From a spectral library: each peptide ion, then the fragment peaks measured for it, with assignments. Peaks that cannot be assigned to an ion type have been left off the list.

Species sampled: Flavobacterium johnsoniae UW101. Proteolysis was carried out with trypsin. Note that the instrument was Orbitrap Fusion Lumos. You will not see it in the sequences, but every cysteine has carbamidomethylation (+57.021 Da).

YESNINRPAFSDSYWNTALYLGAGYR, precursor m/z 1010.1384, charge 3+
159.091 66 immonium W
175.118 19 y1
202.082 5 SN internal
216.097 12 NT internal
249.158 6 LY-CO internal
265.117 34 a2
277.153 7 LY internal
293.112 27 b2
301.128 7 WN internal
321.154 7 y2-NH3
350.148 5 YW internal
378.176 11 y3-NH3
384.164 7 WNT-H2O internal
395.201 13 y3
402.175 5 WNT internal
466.238 12 y4
506.233 14 y5-NH3
518.222 6 PAFSD internal
523.260 62 y5
607.270 5 b5
619.315 5 y6-NH3
636.343 59 y6
782.382 5 y7-NH3
799.405 100 y7
860.386 5 b7-NH3
877.411 23 b7
912.488 100 y8
983.524 76 y9
1017.501 8 a9
1045.496 10 b9
1066.560 5 y10-H2O
1084.571 63 y10
1164.570 14 a10
1180.600 13 y11-H2O
1181.591 29 y11-NH3
1192.565 14 b10
1198.613 79 y11
1211.572 7 y21²⁺
1251.595 6 a11
1279.593 6 b11
1367.663 13 y12-NH3
1368.658 18 y24²⁺
1384.689 36 y12
1394.622 38 b12
1453.663 6 a13
1463.647 12 b13-H2O
1481.653 19 b13
1616.720 34 a14
1644.714 30 b14
Est. probability: 0.99

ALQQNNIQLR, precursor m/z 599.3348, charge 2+
157.133 55 a2
158.092 2 y1-NH3
175.118 22 y1
185.128 20 b2
229.092 3 NN internal
242.149 8 LQ internal
257.123 8 QQ internal
271.175 2 y2-NH3
288.202 22 y2
313.186 9 b3
398.250 3 y3-H2O
399.234 6 y3-NH3
416.260 41 y3
470.235 2 QNNI internal
529.344 23 y4
626.360 4 y5-NH3
643.386 26 y5
740.402 9 y6-NH3
757.428 72 y6
868.461 22 y7-NH3
885.486 100 y7
996.518 32 y8-NH3
1013.544 44 y8
Est. probability: 0.99